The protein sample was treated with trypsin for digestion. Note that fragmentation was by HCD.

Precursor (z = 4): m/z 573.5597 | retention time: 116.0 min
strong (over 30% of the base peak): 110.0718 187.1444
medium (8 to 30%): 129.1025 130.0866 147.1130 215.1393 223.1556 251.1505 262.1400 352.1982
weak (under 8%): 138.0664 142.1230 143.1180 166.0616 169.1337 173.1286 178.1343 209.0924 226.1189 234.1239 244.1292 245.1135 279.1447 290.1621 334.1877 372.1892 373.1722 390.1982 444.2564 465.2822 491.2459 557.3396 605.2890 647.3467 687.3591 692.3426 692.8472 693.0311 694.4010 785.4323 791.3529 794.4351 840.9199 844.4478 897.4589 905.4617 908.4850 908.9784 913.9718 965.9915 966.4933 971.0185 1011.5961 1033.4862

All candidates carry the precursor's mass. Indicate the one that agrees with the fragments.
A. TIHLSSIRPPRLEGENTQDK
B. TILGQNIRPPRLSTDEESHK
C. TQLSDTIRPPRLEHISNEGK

TIHLSSIRPPRLEGENTQDK, choice A. The number of matched b and y ions is 14 for A, 3 for B and 3 for C.

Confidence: 99%
Peak identities: [(147.1130, "y1"), (262.1400, "y2"), (390.1982, "y3"), (491.2459, "y4"), (605.2890, "y5"), (791.3529, "y7"), (1033.4862, "y9"), (692.3426, "y12++"), (913.9718, "y16++"), (647.3467, "y17+++"), (693.0311, "y18+++"), (215.1393, "b2"), (352.1982, "b3"), (465.2822, "b4"), (129.1025, "y1-H2O"), (130.0866, "y1-NH3"), (244.1292, "y2-H2O"), (245.1135, "y2-NH3"), (372.1892, "y3-H2O"), (373.1722, "y3-NH3"), (905.4617, "y16-NH3++"), (334.1877, "b3-H2O"), (187.1444, "a2"), (223.1556, "int(IH-CO)"), (251.1505, "int(IH)"), (444.2564, "int(SSIR)"), (110.0718, "imm H"), (692.8472, "y12++ M+1")]